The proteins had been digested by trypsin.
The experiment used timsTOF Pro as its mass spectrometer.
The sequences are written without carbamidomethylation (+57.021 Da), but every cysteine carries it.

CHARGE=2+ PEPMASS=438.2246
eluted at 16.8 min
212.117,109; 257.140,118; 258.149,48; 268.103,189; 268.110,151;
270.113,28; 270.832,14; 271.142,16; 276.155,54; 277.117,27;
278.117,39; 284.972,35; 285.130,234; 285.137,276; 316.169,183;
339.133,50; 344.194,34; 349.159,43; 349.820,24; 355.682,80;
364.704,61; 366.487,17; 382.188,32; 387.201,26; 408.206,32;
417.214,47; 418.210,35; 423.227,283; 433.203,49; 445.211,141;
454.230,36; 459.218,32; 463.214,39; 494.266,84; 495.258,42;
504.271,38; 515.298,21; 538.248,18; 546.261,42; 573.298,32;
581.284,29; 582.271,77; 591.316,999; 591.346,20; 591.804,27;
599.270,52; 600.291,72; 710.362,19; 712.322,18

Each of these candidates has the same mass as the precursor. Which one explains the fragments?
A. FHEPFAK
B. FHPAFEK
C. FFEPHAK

It is B, FHPAFEK. b and y ions with a match: 2 for A, 7 for B and 0 for C.

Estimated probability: 98%
Ion assignments:
ion	m/z
y2	276.155
y3	423.227
y4	494.266
y5	591.316
b2	285.137
b3	382.188
b5	600.291
y2-H2O	258.149
y5-H2O	573.298
y6-H2O	710.362
y6-H2O^2	355.682
b5-H2O	582.271
a2	257.140
internal FE	277.117
internal PAF	316.169
internal PAFE	445.211